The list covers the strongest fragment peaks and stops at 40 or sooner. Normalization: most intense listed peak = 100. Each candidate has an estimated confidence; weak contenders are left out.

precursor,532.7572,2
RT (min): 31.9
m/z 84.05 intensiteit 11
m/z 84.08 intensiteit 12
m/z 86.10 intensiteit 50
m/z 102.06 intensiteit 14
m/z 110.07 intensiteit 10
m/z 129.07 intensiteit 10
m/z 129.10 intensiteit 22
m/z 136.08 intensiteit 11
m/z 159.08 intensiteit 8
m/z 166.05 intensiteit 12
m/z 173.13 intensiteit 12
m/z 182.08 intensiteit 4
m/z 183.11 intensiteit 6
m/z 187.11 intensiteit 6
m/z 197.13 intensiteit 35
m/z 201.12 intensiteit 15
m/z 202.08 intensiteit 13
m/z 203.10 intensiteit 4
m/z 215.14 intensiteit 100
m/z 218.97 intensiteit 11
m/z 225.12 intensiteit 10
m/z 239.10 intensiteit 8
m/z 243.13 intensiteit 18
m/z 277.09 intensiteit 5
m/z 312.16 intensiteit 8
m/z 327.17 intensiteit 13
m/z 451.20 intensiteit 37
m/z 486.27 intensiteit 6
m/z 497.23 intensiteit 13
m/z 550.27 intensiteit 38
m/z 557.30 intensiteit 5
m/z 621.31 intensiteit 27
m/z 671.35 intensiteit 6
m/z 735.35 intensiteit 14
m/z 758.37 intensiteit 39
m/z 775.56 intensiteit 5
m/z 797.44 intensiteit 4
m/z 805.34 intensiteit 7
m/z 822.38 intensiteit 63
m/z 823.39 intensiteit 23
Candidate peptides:
1. EISNAVREM(+15.99) | 99%
Modifications: oxidation on M9
Formula: C42H73N13O17S
Calculated monoisotopic mass: 1063.4968 Da
Mass error: +2.9 ppm
Explained intensity: 67%
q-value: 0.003
From protein: Dehydrodolichyl diphosphate synthase complex subunit DHDDS (DHDDS, Q86SQ9)
Protein positions: 161-169
Measured neutral mass: 1063.500 Da
Annotated peaks: a2 = 215.14 | y7 = 822.38 | Imm-L/I = 86.10 | y4 = 550.27 | y3 = 451.20 | y5 = 621.31 | b2 = 243.13 | int(IS) = 201.12 | a1 = 102.06 | y6 = 735.35 | b5-H2O = 497.23 | int(SN) = 202.08 | int(IS-CO) = 173.13 | y1 = 166.05 | Imm-E-H2O = 84.05 | b2-H2O = 225.12 | b3-H2O = 312.16 | y4-CH4SO = 486.27 | y6-CH4SO = 671.35 | int(IS-H2O) = 183.11 | y5-CH4SO = 557.30 | y2-H2O = 277.09

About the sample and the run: Material from Homo sapiens was analysed. Recorded for this sample: extract: MHC class I immunoprecipitated peptides. Which protease was used? None; the peptides were measured undigested. Spectrometer: orbitrap.